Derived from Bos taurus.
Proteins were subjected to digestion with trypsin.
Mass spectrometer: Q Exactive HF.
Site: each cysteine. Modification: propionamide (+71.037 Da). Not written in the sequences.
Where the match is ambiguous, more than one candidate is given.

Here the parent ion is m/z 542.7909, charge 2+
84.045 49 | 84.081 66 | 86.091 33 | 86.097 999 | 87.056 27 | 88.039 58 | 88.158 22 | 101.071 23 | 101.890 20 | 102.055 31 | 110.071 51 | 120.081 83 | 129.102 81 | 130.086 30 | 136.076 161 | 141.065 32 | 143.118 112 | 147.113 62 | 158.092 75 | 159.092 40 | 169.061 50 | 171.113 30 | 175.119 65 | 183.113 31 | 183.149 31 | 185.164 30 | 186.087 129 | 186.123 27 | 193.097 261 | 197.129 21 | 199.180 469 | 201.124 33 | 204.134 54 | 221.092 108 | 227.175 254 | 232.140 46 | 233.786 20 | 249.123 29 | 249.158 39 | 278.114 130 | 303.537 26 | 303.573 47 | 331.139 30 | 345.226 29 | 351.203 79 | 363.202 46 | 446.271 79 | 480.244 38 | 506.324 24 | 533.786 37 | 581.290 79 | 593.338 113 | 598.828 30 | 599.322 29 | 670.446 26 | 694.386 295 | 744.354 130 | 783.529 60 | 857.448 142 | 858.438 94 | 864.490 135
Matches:
#1 GYGITFTLGR - 99%
Modified residues: none
Chemical formula: C50H77N13O14
Calculated mass: 1083.5713 Da
Intensity explained: 51%
Cleavages seen: 8 of 9
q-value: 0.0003
Protein: Mitochondrial enolase superfamily member 1 (ENOSF1, Q2KIA9)
Location: 51-60
Organism: Bos taurus
Observed mass: 1083.567 Da
Fragment annotation: 86.097 (imm. L/I) | 694.386 (y6) | 193.097 (a2) | 136.076 (imm. Y) | 864.490 (y8) | 278.114 (b3) | 593.338 (y5) | 143.118 (int GI-CO) | 221.092 (b2) | 120.081 (imm. F) | 446.271 (y4) | 158.092 (y1-NH3) | 175.119 (y1) | 232.140 (y2) | 533.786 (precursor-H2O²⁺) | 171.113 (int GI) | 249.123 (int TF) | 345.226 (y3)
Apparently also in the isolation window: LLIYTEFGK, 2+, precursor 542.31. Ions: 147.113 (y1) | 204.134 (y2) | 227.175 (b2) | 351.203 (y3) | 480.244 (y4) | 581.290 (y5) | 744.354 (y6)